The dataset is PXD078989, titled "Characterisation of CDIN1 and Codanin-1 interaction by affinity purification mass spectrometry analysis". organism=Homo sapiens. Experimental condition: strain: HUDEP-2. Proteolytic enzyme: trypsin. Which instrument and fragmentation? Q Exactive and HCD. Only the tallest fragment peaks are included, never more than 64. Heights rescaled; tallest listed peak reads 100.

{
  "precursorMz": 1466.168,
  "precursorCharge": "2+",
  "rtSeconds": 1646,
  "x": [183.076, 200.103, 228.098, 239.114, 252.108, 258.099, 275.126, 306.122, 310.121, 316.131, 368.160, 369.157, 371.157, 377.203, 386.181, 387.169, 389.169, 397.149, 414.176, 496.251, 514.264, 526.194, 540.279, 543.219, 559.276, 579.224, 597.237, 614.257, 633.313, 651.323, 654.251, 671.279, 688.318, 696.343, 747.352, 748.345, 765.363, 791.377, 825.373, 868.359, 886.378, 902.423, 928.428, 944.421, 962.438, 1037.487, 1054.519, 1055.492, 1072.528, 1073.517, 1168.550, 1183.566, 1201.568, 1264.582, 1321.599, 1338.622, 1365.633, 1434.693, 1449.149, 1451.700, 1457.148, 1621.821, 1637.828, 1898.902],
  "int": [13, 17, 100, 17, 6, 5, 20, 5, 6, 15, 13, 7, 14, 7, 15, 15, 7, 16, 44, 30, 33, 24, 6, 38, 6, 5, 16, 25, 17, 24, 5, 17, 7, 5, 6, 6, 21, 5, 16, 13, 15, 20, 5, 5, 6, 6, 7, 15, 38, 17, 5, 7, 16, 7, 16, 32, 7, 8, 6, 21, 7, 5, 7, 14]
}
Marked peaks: 377.203 y(3) +TEK | 514.264 y(4) +H | 651.323 y(5) +H | 765.363 y(6) +N | 902.423 y(7) +H | 1072.528 y(9) +GL | 1201.568 y(10) +E | 1338.622 y(11) +H | 1451.700 y(12) +L | 1637.828 y(14) +SV | 1898.902 y(16) +TC(+57.02) | 228.098 b(2) +(+26.02)-SN | 414.176 b(3) +W | 543.219 b(4) +E | 614.257 b(5) +A | 671.279 b(6) +G | 886.378 b(8) +NT | 496.251 y(4)-H2O | 633.313 y(5)-H2O | 747.352 y(6)-H2O | 748.345 y(6)-NH3 | 1054.519 y(9)-H2O | 1055.492 y(9)-NH3 | 1183.566 y(10)-H2O | 1321.599 y(11)-NH3 | 1434.693 y(12)-NH3 | 397.149 b(3)-NH3 | 526.194 b(4)-NH3 | 597.237 b(5)-NH3 | 654.251 b(6)-NH3 | 868.359 b(8)-H2O | 200.103 a(2) | 386.181 a(3) | 1457.148 prec-H2O++ | 239.114 internal HT | 252.108 internal HN | 275.126 internal HH | 316.131 internal WE | 368.160 internal HTE | 369.157 internal WEA-H2O | 387.169 internal WEA | 389.169 internal HNH
ID: (+26.02)-SNWEAGNTFTC(+57.02)SVLHEGLHNHHTEK
Chance of being right: 0.90
Also possible: n/a
Modifications: an acetaldehyde adduct on the N-terminus and carbamidomethylation on C11; Theoretical neutral mass: 2930.3154 Da; Cleavages seen: 17 of 24; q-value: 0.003; Neutral mass: 2930.321 Da; Residues whose order the peaks leave open: S1-N2, N7-T8, T10-C11, S12-V13, G17-L18, T23-K25